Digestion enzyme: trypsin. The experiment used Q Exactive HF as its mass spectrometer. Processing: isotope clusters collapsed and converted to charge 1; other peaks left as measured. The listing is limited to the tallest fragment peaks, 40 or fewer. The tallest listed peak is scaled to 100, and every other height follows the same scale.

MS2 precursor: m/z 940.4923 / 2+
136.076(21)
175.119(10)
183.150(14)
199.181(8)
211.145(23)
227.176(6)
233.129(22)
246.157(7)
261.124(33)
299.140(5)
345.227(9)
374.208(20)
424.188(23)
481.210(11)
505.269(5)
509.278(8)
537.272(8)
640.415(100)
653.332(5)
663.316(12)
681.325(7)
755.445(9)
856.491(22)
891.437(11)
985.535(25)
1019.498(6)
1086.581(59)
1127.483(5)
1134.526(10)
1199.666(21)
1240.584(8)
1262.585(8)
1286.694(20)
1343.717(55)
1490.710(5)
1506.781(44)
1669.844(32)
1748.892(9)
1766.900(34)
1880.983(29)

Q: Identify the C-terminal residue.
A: R (arginine).

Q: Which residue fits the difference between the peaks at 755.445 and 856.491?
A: It works out to 101.046, which fits threonine (T) (residue mass 101.048).

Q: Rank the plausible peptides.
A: {"IPYYGSLTETDPVVVAR": "99%"}

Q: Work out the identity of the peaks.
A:
m/z 136.076: immonium Y
m/z 175.119: y1
m/z 183.150: a2
m/z 211.145: b2
m/z 233.129: int PY-CO
m/z 246.157: y2
m/z 261.124: int PY
m/z 345.227: y3
m/z 374.208: b3
m/z 424.188: int PYY
m/z 481.210: int PYYG
m/z 509.278: a4
m/z 537.272: b4
m/z 640.415: y6
m/z 653.332: a6
m/z 663.316: b6-H2O
m/z 681.325: b6
m/z 755.445: y7
m/z 856.491: y8
m/z 985.535: y9
m/z 1086.581: y10
m/z 1199.666: y11
m/z 1240.584: b11
m/z 1286.694: y12
m/z 1343.717: y13
m/z 1506.781: y14
m/z 1669.844: y15
m/z 1748.892: y16-H2O
m/z 1766.900: y16

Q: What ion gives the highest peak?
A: You are looking at y6 at m/z 640.415, which corresponds to the last 6 residues (PVVVAR), charge 1+.

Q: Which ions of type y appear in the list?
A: y1, y2, y3, y6, y7, y8, y9, y10, y11, y12, y13, y14, y15 and y16.

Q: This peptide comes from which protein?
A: Signal recognition particle 54 kDa protein (SMACR_05070, A0A8S8ZRL2), residues 157 to 173.